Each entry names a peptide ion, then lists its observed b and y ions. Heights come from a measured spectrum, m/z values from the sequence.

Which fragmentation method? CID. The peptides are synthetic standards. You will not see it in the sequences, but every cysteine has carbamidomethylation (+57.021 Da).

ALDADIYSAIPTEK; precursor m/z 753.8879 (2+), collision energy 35
300.155 2 b(3)
371.193 2 b(4)
377.203 2 y(3)
474.256 100 y(4)
486.219 7 b(5)
587.340 22 y(5)
599.304 16 b(6)
658.377 9 y(6)
718.369 1 y(13) 2+
745.409 18 y(7)
762.367 3 b(7)
849.399 8 b(8)
908.472 39 y(8)
920.436 24 b(9)
1021.556 8 y(9)
1033.520 74 b(10)
1136.583 6 y(10)
1207.620 2 y(11)
1322.647 4 y(12)
1360.663 2 b(13)

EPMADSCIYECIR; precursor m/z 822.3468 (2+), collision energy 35
288.203 5 y(2)
448.234 37 y(3)
577.276 56 y(4)
631.239 1 b(6)
643.779 8 y(10) 2+
709.299 12 y(11) 2+
740.340 100 y(5)
757.825 3 y(12) 2+
791.270 3 b(7)
853.424 28 y(6)
904.354 4 b(8)
1013.454 32 y(7)
1067.417 3 b(9)
1100.486 46 y(8)
1196.460 2 b(10)
1215.513 33 y(9)
1286.550 9 y(10)
1417.591 3 y(11)
1469.575 2 b(12)

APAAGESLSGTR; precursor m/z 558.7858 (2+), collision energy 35
169.097 7 b(2)
240.134 20 b(3)
276.167 1 y(2)
311.171 15 b(4)
333.188 10 y(3)
368.193 5 b(5)
420.220 22 y(4)
474.741 4 y(10) 2+
497.235 10 b(6)
523.267 100 y(11) 2+
533.304 12 y(5)
584.267 3 b(7)
620.336 32 y(6)
697.352 6 b(8)
749.379 19 y(7)
784.384 3 b(9)
806.400 77 y(8)
877.437 41 y(9)
942.453 1 b(11)
948.474 37 y(10)
1045.527 1 y(11)

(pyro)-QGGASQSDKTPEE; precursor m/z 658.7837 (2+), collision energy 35
277.103 1 y(2)
297.119 2 b(4)
374.156 65 y(3)
384.151 2 b(5)
475.203 19 y(4)
510.728 3 y(9) 2+
512.210 5 b(6)
585.257 9 b(12) 2+
599.242 5 b(7)
603.298 4 y(5)
714.269 6 b(8)
718.325 4 y(6)
805.357 9 y(7)
842.364 15 b(9)
933.416 2 y(8)
943.412 100 b(10)
1020.448 1 y(9)
1169.507 12 b(12)

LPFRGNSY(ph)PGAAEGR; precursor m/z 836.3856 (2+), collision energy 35
358.213 3 b(3)
361.183 7 y(3)
386.709 37 b(7) 2+
432.220 9 y(4)
450.684 6 y(8) 2+
503.257 6 y(5)
514.314 14 b(4)
551.222 1 y(10) 2+
556.750 2 b(9) 2+
560.279 5 y(6)
571.335 5 b(5)
579.732 6 y(11) 2+
656.298 2 b(12) 2+
657.331 100 y(7)
685.378 15 b(6)
720.819 1 b(13) 2+
731.317 75 y(13) 2+
772.410 21 b(7)
779.844 42 y(14) 2+
900.361 6 y(8)
987.393 16 y(9)
1015.440 17 b(8)
1101.436 8 y(10)
1112.492 1 b(9)
1158.458 22 y(11)
1169.514 3 b(10)
1240.551 6 b(11)
1311.588 7 b(12)
1314.559 3 y(12)
1440.631 22 b(13)
1497.652 6 b(14)